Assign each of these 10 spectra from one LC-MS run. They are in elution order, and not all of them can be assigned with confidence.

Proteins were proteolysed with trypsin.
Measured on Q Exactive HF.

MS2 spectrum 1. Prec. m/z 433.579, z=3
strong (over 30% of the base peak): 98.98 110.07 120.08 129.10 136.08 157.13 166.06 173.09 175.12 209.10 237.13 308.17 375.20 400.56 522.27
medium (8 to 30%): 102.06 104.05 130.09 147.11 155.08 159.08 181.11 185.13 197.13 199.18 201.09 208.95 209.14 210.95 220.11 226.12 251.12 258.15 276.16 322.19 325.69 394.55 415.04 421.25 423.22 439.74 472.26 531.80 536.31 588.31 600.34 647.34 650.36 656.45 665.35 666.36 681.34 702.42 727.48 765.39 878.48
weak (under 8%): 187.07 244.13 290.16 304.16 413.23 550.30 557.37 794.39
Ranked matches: unassigned

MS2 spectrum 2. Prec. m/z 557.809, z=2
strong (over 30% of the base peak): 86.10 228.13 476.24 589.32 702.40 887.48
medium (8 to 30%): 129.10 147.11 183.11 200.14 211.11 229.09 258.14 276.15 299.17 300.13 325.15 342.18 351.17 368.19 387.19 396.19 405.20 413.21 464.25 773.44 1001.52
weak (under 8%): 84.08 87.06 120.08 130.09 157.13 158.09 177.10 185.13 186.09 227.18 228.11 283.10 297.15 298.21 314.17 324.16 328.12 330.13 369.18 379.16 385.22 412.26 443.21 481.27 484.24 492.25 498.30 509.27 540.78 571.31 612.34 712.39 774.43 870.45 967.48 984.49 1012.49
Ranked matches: no confident match

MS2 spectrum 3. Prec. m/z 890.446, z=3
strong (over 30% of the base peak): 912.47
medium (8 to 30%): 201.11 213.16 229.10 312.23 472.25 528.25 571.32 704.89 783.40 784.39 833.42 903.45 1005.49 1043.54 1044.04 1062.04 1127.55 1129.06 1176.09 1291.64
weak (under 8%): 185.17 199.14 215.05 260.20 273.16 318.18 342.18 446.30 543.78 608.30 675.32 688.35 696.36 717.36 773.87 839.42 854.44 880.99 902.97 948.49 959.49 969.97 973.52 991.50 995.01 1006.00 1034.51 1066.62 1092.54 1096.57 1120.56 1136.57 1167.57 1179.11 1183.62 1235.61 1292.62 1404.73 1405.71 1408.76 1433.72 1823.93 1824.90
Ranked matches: {"GLFPMLADPRHPAESTSATNESVLK with an M+1 precursor": 0.90}
Formula: C116H186N32O38S
Monoisotopic mass: 2667.3327 Da
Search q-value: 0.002
Order not fixed by the main ion series: G1-L2, P9-H11, P12-E14, S15-T16, S17-E21, S22-V23, L24-K25
Fragment matches:
m/z 260.20: y2
m/z 318.18: b3
m/z 342.18: int(PML)
m/z 446.30: y4
m/z 528.25: int(PMLAD)
m/z 688.35: int(PRHPAE)
m/z 717.36: y14^2+
m/z 784.39: y22^3+
m/z 833.42: y23^3+
m/z 903.45: y17-H2O^2+
m/z 912.47: y17^2+
m/z 948.49: y9
m/z 969.97: y18^2+
m/z 1005.49: y19^2+
m/z 1062.04: y20^2+
m/z 1127.55: y21^2+
m/z 1136.57: y11
m/z 1167.57: y22-NH3^2+
m/z 1176.09: y22^2+
m/z 1433.72: y14
m/z 1823.93: y17

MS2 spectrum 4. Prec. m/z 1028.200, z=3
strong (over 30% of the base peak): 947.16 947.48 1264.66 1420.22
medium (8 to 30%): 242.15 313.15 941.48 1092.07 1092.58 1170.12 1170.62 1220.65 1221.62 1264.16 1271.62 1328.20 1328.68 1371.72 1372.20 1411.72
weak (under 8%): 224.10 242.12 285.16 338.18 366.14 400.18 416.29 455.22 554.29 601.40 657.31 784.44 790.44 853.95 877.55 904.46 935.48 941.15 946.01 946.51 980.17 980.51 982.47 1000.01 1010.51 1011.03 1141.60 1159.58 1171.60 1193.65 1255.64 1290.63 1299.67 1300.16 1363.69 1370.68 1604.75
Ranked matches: {"AAVPSGASTGVYEALELRDGGSDYLGKGVLK with an M+2 precursor": 0.99}
Formula: C135H218N36O46
Monoisotopic mass: 3079.5826 Da
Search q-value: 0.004
Order not fixed by the main ion series: Y12-E13, A14-L15, E16-D19, G20-D23, Y24-L25, G26-K27, G28-K31
Fragment matches:
m/z 242.15: b3
m/z 313.15: int(PSGA)
m/z 400.18: int(PSGAS)
m/z 416.29: y4
m/z 554.29: b7
m/z 601.40: y6
m/z 853.95: y16^2+
m/z 877.55: y8
m/z 935.48: b19-H2O^2+
m/z 946.01: y18^2+
m/z 946.51: y18^2+ isotope
m/z 980.17: y29^3+
m/z 980.51: y29^3+ isotope
m/z 1092.07: y20^2+
m/z 1092.58: y20^2+ isotope
m/z 1141.60: y21^2+
m/z 1170.12: y22^2+
m/z 1170.62: y22^2+ isotope
m/z 1193.65: y12
m/z 1220.65: y23^2+
m/z 1255.64: y24-NH3^2+
m/z 1264.16: y24^2+
m/z 1264.66: y24^2+ isotope
m/z 1299.67: y25^2+
m/z 1300.16: y25^2+ isotope
m/z 1328.20: y26^2+
m/z 1371.72: y27^2+
m/z 1411.72: y28-NH3^2+
m/z 1420.22: y28^2+

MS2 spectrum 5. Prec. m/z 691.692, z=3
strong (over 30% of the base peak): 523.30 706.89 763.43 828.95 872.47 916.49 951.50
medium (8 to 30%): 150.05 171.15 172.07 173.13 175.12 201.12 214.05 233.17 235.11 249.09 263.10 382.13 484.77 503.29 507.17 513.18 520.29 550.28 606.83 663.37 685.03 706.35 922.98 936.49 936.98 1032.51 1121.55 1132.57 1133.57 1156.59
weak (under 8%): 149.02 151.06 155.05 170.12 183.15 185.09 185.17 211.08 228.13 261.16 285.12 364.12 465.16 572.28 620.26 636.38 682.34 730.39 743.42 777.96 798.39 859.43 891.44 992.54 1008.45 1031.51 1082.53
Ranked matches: {"GNGTSMISLIMPPRD[+14.0157]QVSR": 0.60, "GNGTSMISLIMPPR[+14.0157]DQVSR": 0.25, "anything else": 0.15}
Fragment matches under the best match:
m/z 155.05: b2-NH3
m/z 172.07: b2
m/z 173.13: int(IS-CO)
m/z 175.12: y1
m/z 201.12: int(IS)
m/z 211.08: b3-H2O
m/z 228.13: int(QV)
m/z 484.77: y8^2+
m/z 550.28: y9^2+
m/z 606.83: y10^2+
m/z 663.37: y11^2+
m/z 706.89: y12^2+
m/z 763.43: y13^2+
m/z 828.95: y14^2+
m/z 872.47: y15^2+
m/z 922.98: y16^2+
m/z 951.50: y17^2+

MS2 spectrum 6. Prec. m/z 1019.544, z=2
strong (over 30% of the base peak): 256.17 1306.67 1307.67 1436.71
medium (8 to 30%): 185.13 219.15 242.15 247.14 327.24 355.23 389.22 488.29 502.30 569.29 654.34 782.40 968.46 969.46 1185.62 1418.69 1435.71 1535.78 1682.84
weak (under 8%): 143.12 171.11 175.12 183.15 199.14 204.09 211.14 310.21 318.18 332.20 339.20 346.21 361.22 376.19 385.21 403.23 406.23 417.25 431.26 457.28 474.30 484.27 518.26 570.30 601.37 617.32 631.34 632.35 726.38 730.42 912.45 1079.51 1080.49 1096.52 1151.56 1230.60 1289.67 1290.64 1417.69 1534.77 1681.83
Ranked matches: {"IAAVFVEPIQGEGGVYSATK with an M+2 precursor": 0.99}
Formula: C93H146N22O29
Monoisotopic mass: 2035.0626 Da
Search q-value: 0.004
Order not fixed by the main ion series: I1-A2, P8-I9, G11-E12, G13-V15, S17-K20
Fragment matches:
m/z 185.13: b2
m/z 242.15: int(AAV)
m/z 256.17: b3
m/z 318.18: int(AVF)
m/z 327.24: a4
m/z 339.20: int(PIQ)
m/z 346.21: int(VFV)
m/z 355.23: b4
m/z 376.19: int(FVE)
m/z 389.22: int(AAVF)
m/z 406.23: y4
m/z 417.25: int(AVFV)
m/z 474.30: a5
m/z 502.30: b5
m/z 569.29: y5
m/z 601.37: b6
m/z 730.42: b7
m/z 782.40: y8
m/z 968.46: y10
m/z 969.46: y10 isotope
m/z 1096.52: y11
m/z 1306.67: y13
m/z 1307.67: y13 isotope
m/z 1417.69: y14-H2O
m/z 1418.69: y14-NH3
m/z 1435.71: y14
m/z 1436.71: y14 isotope
m/z 1534.77: y15
m/z 1535.78: y15 isotope
m/z 1681.83: y16
m/z 1682.84: y16 isotope

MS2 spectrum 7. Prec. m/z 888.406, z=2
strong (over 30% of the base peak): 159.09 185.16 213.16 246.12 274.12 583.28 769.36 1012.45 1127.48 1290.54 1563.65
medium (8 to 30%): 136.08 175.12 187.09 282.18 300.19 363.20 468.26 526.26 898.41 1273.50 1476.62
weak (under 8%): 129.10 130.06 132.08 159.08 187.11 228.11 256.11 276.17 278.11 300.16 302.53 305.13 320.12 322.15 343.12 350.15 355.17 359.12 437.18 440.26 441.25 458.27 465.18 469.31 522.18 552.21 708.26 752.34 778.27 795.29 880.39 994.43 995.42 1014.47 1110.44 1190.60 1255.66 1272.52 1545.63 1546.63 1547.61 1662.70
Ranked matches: {"LVSWYDNEWGYSSR[+14.0157]": 0.55, "anything else": 0.45}
Fragment matches:
m/z 136.08: imm Y
m/z 159.09: imm W
m/z 185.16: a2
m/z 187.11: int(VS)
m/z 213.16: b2
m/z 246.12: int(SW-CO)
m/z 256.11: int(SW-H2O)
m/z 274.12: int(SW)
m/z 276.17: y2
m/z 282.18: b3-H2O
m/z 300.19: b3
m/z 322.15: int(WY-CO)
m/z 350.15: int(WY)
m/z 359.12: int(DNE)
m/z 363.20: y3
m/z 437.18: int(SWY)
m/z 465.18: int(WYD)
m/z 468.26: b4-H2O
m/z 522.18: int(YDNE)
m/z 526.26: y4
m/z 552.21: int(SWYD)
m/z 583.28: y5
m/z 752.34: y6-NH3
m/z 769.36: y6
m/z 880.39: y7-H2O
m/z 898.41: y7
m/z 994.43: y8-H2O
m/z 995.42: y8-NH3
m/z 1012.45: y8
m/z 1110.44: y9-NH3
m/z 1127.48: y9
m/z 1272.52: y10-H2O
m/z 1273.50: y10-NH3
m/z 1290.54: y10
m/z 1476.62: y11
m/z 1545.63: y12-H2O
m/z 1546.63: y12-NH3
m/z 1563.65: y12

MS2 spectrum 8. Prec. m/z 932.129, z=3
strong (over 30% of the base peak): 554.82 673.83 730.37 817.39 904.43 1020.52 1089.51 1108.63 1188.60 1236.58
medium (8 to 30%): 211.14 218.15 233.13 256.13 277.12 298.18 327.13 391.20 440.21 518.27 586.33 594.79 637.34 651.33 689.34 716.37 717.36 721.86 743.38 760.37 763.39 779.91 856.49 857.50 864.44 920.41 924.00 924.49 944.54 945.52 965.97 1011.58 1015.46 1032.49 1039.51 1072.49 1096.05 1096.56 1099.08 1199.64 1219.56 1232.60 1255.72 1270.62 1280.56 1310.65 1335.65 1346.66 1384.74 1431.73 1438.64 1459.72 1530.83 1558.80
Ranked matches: {"TGPYGQIFRPDNLVFGQSGAGNNWAK": 0.75, "anything else": 0.25}
Fragment matches:
m/z 218.15: y2
m/z 256.13: b3
m/z 327.13: int(PDN)
m/z 440.21: int(PDNL)
m/z 518.27: y4
m/z 673.83: b12^2+
m/z 689.34: y6
m/z 717.36: b7
m/z 721.86: b13-NH3^2+
m/z 730.37: b13^2+
m/z 760.37: y7
m/z 779.91: b14^2+
m/z 817.39: y8
m/z 904.43: y9
m/z 965.97: y18^2+
m/z 1015.46: y10-NH3
m/z 1020.52: b9
m/z 1032.49: y10
m/z 1039.51: y19^2+
m/z 1072.49: y11-NH3
m/z 1089.51: y11
m/z 1096.05: y20^2+
m/z 1096.56: y20^2+ isotope
m/z 1188.60: y22^2+
m/z 1219.56: y12-NH3
m/z 1232.60: b11
m/z 1236.58: y12
m/z 1335.65: y13
m/z 1346.66: b12
m/z 1459.72: b13
m/z 1558.80: b14

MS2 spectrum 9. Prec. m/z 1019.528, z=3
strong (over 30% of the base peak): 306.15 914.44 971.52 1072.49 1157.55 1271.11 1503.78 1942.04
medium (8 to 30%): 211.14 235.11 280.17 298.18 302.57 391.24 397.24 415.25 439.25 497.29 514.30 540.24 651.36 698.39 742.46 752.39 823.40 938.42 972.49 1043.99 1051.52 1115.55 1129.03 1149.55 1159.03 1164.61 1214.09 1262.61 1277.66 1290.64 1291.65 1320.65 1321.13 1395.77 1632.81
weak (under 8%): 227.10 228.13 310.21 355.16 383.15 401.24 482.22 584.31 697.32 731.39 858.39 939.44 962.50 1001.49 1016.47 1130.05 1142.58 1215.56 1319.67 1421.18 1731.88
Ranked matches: {"YAAISQ[-17.0265]DNGLVPIVEPEILLDGDHPIER": 0.55, "YAAISQDN[-17.0265]GLVPIVEPEILLDGDHPIER": 0.15, "anything else": 0.30}
Fragment matches under the best match:
m/z 235.11: b2
m/z 306.15: b3
m/z 310.21: int(LVP)
m/z 439.25: int(PIVE)
m/z 514.30: y4
m/z 651.36: y5
m/z 752.39: y13^2+
m/z 823.40: y7
m/z 938.42: y8
m/z 962.50: y17-H2O^2+
m/z 971.52: y17^2+
m/z 1016.47: b10
m/z 1051.52: y9
m/z 1115.55: b11
m/z 1164.61: y10
m/z 1319.67: y24^2+
m/z 1320.65: b25^2+
m/z 1503.78: y13
m/z 1632.81: y14
m/z 1731.88: y15
m/z 1942.04: y17

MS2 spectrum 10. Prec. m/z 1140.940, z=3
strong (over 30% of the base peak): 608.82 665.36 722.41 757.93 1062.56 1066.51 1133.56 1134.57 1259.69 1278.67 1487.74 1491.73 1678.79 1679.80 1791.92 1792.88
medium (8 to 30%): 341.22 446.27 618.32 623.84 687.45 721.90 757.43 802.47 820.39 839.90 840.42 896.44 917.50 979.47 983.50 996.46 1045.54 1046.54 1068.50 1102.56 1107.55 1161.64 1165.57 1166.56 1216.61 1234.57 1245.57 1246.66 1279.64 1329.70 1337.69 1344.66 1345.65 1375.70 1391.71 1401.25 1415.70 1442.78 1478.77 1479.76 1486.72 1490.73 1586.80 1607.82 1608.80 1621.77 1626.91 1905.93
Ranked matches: {"VLQNYKNLQDIIAILGMDELSEDDKLTVAR with an M+3 precursor": 0.99}
Formula: C149H249N39O50S
Monoisotopic mass: 3416.7861 Da
Order not fixed by the main ion series: V1-Q3, N4-Y5, K6-D10, A13-I14, K25-L26, T27-V28, A29-R30
Fragment matches:
m/z 341.22: b3
m/z 446.27: y4
m/z 608.82: b10^2+
m/z 618.32: b5
m/z 623.84: y11^2+
m/z 665.36: b11^2+
m/z 687.45: y6
m/z 721.90: b12^2+
m/z 802.47: y7
m/z 839.90: y15^2+
m/z 896.44: y16^2+
m/z 917.50: y8
m/z 1046.54: y9
m/z 1133.56: y10
m/z 1134.57: y10 isotope
m/z 1216.61: b10
m/z 1246.66: y11
m/z 1329.70: b11
m/z 1375.70: y12
m/z 1442.78: b12
m/z 1490.73: y13
m/z 1491.73: y13 isotope
m/z 1586.80: b28^2+
m/z 1621.77: y14
m/z 1626.91: b14
m/z 1678.79: y15
m/z 1679.80: y15 isotope